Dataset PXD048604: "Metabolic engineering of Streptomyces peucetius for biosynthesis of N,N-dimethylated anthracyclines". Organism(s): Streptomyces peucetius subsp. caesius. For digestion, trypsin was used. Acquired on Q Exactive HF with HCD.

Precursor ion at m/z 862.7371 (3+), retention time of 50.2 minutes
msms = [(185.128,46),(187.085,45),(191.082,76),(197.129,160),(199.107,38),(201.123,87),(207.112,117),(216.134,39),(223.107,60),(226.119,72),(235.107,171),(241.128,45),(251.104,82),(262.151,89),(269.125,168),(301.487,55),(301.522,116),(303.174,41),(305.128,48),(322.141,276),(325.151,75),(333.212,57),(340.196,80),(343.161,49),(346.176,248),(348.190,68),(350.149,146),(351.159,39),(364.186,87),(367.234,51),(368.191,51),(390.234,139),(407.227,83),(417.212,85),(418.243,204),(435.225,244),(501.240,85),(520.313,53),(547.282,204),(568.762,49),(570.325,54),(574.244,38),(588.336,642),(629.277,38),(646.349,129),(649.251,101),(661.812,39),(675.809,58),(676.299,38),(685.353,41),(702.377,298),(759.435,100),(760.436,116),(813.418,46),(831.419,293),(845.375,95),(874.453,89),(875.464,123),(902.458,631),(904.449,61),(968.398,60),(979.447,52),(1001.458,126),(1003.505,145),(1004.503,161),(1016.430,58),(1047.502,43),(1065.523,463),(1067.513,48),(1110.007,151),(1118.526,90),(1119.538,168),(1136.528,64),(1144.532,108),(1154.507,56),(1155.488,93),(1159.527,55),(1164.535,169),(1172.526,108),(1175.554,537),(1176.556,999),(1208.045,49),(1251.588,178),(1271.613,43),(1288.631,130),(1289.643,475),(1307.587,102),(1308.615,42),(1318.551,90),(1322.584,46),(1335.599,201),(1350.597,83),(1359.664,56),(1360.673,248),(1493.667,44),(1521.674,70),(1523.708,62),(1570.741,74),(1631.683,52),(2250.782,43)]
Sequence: GNPVFDDRN[+0.9840]GVYWYAENPTGSVK
Estimated confidence: strong
Modifications: deamidation on N9
Error: +2.8 ppm
Share of listed intensity explained: 35%
Cleavages seen: 13 of 22
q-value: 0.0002
Peaks accounted for: 241.128: a3 | 269.125: b3 | 333.212: y3 | 340.196: a4 | 343.161: int PTGS | 351.159: b4-NH3 | 368.191: b4 | 390.234: y4 | 570.325: y6-H2O | 588.336: y6 | 685.353: y7-NH3 | 702.377: y7 | 813.418: y8-H2O | 831.419: y8 | 902.458: y9 | 1016.430: b9 | 1047.502: y10-H2O | 1065.523: y10 | 1110.007: y19 2+ | 1144.532: a11 | 1154.507: b11-H2O | 1155.488: b11-NH3 | 1159.527: y20 2+ | 1172.526: b11 | 1208.045: y21 2+ | 1251.588: y11 | 1318.551: b12-NH3 | 1335.599: b12 | 1521.674: b13 | 1570.741: y14